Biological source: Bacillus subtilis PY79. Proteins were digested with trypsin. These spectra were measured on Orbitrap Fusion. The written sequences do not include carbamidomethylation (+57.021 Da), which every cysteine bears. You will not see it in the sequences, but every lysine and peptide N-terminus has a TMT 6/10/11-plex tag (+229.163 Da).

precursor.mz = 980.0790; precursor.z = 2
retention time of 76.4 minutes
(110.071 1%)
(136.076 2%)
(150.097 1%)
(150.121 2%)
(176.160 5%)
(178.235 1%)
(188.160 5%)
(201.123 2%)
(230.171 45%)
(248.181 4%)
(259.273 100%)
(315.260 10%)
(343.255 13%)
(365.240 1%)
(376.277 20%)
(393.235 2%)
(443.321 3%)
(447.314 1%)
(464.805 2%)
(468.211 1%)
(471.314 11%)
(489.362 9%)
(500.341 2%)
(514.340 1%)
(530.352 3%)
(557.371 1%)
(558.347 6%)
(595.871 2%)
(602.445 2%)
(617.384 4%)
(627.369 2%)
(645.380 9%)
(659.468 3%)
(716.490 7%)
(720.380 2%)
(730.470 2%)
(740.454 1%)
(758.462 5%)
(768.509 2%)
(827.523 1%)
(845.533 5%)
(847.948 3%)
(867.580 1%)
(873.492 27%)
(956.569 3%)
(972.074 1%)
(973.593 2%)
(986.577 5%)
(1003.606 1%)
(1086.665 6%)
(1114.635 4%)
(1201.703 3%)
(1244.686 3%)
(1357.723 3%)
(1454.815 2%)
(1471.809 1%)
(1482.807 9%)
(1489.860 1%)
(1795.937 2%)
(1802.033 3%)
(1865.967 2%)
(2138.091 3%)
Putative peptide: LQSSIDLQEGGLLK
Confidence in the match: confident
Mods: only the fixed ones; Error: -1.0 ppm; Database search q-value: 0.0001; From protein: Surfactin synthase subunit 1 (srfAA, P27206); Species: Bacillus subtilis; Precursor neutral mass: 1958.143 Da; Order not fixed by the main ion series: none
Explained peaks: 201.123 int SI | 230.171 tag ion | 315.260 a1 | 343.255 b1 | 376.277 y1 | 443.321 a2 | 471.314 b2 | 489.362 y2 | 530.352 a3 | 558.347 b3 | 602.445 y3 | 617.384 a4 | 627.369 b4-H2O | 645.380 b4 | 659.468 y4 | 716.490 y5 | 730.470 a5 | 740.454 b5-H2O | 758.462 b5 | 827.523 y6-H2O | 845.533 y6 | 873.492 b6 | 956.569 y7-NH3 | 973.593 y7 | 986.577 b7 | 1114.635 b8 | 1201.703 y9 | 1357.723 b11